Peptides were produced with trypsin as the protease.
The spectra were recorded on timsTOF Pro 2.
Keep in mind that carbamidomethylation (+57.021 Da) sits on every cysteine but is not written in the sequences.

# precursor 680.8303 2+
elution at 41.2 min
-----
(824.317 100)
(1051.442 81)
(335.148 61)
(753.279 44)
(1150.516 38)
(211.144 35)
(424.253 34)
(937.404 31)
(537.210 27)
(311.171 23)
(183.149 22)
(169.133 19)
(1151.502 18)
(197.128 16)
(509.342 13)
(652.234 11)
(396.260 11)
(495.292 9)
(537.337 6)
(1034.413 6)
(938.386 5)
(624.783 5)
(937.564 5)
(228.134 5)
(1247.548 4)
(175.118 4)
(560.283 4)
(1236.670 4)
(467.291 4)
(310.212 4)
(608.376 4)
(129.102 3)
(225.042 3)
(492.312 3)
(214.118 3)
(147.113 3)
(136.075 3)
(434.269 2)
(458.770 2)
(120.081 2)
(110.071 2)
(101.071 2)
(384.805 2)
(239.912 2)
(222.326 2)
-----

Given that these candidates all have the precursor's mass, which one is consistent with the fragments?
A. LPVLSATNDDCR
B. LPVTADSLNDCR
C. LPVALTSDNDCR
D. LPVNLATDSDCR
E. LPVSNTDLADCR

D, sequence LPVNLATDSDCR. Per candidate, the matched b and y ions number 7 for A, 7 for B, 7 for C, 14 for D and 7 for E.

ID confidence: 99%
Peaks accounted for:
175.118: y1+
335.148: y2+
537.210: y4+
652.234: y5+
753.279: y6+
824.317: y7+
937.404: y8+
1051.442: y9+
1150.516: y10+
211.144: b2+
310.212: b3+
424.253: b4+
537.337: b5+
608.376: b6+
1034.413: y9-NH3+
183.149: a2+
396.260: a4+
509.342: a5+
169.133: internal PV-CO
197.128: internal PV
214.118: internal VN
228.134: internal NL
311.171: internal PVN
495.292: internal PVNLA